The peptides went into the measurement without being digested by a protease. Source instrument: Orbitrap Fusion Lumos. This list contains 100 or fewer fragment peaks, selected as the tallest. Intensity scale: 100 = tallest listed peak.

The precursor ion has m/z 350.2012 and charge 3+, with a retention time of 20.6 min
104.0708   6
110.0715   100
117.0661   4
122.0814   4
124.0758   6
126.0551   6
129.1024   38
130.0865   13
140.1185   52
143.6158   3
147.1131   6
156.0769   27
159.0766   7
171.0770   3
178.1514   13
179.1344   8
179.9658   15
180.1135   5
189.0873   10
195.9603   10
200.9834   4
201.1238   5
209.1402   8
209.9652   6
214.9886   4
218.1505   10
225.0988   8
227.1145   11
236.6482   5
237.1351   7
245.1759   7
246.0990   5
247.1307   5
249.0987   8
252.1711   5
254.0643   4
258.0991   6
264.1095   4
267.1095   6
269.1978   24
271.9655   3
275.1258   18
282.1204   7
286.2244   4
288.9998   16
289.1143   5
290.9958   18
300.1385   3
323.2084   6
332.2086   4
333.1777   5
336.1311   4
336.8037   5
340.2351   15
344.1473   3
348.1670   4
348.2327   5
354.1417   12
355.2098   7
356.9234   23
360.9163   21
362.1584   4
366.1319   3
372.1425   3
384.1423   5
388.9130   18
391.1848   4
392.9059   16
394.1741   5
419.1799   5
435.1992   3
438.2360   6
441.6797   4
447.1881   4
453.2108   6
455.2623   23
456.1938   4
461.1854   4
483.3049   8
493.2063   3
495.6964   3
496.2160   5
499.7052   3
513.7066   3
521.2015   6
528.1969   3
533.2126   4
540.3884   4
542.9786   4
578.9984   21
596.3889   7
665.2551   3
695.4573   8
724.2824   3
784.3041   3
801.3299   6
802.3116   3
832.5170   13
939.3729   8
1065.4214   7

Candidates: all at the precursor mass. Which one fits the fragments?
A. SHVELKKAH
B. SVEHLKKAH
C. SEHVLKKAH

Pick C, SEHVLKKAH.

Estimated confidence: 99%
Identified fragments: 110.0715 imm. H, 156.0769 y1, 189.0873 a2, 227.1145 y2, 336.1311 b3-H2O, 348.2327 y6++, 354.1417 b3, 355.2098 y3, 435.1992 b4-H2O, 453.2108 b4, 483.3049 y4, 596.3889 y5, 695.4573 y6, 832.5170 y7